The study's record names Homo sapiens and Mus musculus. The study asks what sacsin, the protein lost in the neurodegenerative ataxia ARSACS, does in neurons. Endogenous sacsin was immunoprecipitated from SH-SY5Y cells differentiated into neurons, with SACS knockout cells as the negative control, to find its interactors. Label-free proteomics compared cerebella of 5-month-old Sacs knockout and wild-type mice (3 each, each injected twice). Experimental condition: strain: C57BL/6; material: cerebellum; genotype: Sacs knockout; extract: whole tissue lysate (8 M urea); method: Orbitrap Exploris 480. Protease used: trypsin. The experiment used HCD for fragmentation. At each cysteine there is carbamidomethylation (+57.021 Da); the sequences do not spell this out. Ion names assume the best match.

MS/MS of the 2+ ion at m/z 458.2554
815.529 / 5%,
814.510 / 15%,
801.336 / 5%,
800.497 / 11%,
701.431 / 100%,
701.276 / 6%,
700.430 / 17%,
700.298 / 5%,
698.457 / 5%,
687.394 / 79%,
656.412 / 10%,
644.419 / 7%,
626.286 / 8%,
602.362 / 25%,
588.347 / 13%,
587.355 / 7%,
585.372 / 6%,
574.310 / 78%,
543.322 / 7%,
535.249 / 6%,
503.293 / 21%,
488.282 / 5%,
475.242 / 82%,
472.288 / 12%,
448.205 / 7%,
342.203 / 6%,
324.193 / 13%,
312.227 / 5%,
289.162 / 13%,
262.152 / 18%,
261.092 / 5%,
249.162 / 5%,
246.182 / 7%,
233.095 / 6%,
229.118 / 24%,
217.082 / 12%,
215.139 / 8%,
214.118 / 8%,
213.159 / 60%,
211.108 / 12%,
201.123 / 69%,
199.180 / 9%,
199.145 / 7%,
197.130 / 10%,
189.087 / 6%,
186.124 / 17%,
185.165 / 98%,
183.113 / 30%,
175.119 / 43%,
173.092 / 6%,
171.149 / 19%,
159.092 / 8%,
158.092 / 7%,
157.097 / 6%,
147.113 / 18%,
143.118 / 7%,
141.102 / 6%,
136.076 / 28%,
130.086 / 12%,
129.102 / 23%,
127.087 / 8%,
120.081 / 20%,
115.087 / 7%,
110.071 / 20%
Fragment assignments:
175.12 y1 +R
289.16 y2 +N
475.24 y3 +W
574.31 y4 +V
687.39 y5 +I
229.12 b2 +EV
342.20 b3 +I
158.09 y1-NH3
211.11 b2-H2O
324.19 b3-H2O
201.12 a2
312.23 internal VIV
159.09 immonium W
Peptide call: EVIVWNR (confidence 0.95)
Monoisotopic mass: 914.4974 Da; Mass error: -1.3 ppm; Share of listed intensity explained: 36%; Backbone bonds with an ion: 5 of 6; Protein's organism: Mus musculus; Measured neutral mass: 914.496 Da; Order not shown by the fragments: E1-V2